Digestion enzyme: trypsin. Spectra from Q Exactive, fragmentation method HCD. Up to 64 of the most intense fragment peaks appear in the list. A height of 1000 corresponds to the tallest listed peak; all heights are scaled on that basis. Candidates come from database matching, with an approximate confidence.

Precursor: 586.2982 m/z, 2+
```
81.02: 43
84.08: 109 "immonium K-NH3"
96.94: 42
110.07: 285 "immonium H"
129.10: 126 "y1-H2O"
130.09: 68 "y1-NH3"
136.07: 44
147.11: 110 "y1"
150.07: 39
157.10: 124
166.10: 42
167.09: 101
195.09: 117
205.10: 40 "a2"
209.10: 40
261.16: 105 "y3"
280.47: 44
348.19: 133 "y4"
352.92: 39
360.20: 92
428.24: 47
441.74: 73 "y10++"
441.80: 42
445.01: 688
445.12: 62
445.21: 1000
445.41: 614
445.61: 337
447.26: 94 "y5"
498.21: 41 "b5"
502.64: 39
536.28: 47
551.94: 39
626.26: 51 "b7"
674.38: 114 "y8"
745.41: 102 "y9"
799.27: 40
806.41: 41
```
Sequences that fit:
1) TMGHAGAVVSGGK (99%)
Modified residues: none; Chemical formula: C48H82N16O16S; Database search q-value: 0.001; Measured neutral mass: 1170.582 Da; Stretches of unproven order: T1-G3, G6-A7